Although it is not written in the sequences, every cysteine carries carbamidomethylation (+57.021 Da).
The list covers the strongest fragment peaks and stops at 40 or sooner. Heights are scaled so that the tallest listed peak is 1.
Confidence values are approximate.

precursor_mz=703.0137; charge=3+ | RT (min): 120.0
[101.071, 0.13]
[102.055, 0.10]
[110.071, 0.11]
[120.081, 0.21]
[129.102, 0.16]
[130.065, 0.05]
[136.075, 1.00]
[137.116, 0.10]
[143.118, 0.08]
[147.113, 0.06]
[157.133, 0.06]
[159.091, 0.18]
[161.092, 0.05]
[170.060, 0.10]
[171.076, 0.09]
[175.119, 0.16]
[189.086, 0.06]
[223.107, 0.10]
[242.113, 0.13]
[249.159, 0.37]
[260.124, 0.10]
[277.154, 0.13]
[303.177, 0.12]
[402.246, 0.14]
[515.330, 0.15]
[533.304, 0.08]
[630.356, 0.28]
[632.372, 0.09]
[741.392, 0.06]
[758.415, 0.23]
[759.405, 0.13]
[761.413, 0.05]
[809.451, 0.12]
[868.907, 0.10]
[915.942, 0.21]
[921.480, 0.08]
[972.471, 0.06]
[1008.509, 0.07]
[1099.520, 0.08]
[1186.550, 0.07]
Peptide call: YLYRYPGGESYQDLVQR - 0.99
Monoisotopic mass: 2106.0171 Da | Bond coverage: 9 of 16 | Protein match: 6-phosphofructo-2-kinase/fructose-2,6-bisphosphatase 2 (PFKFB2, O60825) | Species: Homo sapiens | Precursor neutral mass: 2106.019 Da | Order not shown by the fragments: Y1-L2, Y3-E9
Identified fragments:
[101.071, 0.13] = imm(Q)
[102.055, 0.10] = imm(E)
[110.071, 0.11] = unknown
[120.081, 0.21] = unknown
[129.102, 0.16] = unknown
[130.065, 0.05] = unknown
[136.075, 1.00] = imm(Y)
[137.116, 0.10] = unknown
[143.118, 0.08] = unknown
[147.113, 0.06] = unknown
[157.133, 0.06] = unknown
[159.091, 0.18] = unknown
[161.092, 0.05] = unknown
[170.060, 0.10] = unknown
[171.076, 0.09] = unknown
[175.119, 0.16] = y1
[189.086, 0.06] = unknown
[223.107, 0.10] = unknown
[242.113, 0.13] = unknown
[249.159, 0.37] = a2
[260.124, 0.10] = unknown
[277.154, 0.13] = b2
[303.177, 0.12] = y2
[402.246, 0.14] = y3
[515.330, 0.15] = y4
[533.304, 0.08] = unknown
[630.356, 0.28] = y5
[632.372, 0.09] = unknown
[741.392, 0.06] = y6-NH3
[758.415, 0.23] = y6
[759.405, 0.13] = unknown
[761.413, 0.05] = unknown
[809.451, 0.12] = unknown
[868.907, 0.10] = unknown
[915.942, 0.21] = y15^2
[921.480, 0.08] = y7
[972.471, 0.06] = unknown
[1008.509, 0.07] = y8
[1099.520, 0.08] = b9
[1186.550, 0.07] = b10

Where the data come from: The sample under study is from Homo sapiens. Sample conditions: material: prostate tissue (FFPE radical prostatectomy); extract: whole cell protein extract, SAX fractionated; method: Super-SILAC spike-in reference, Q Exactive. Protein digestion was performed with trypsin. Which fragmentation method? HCD.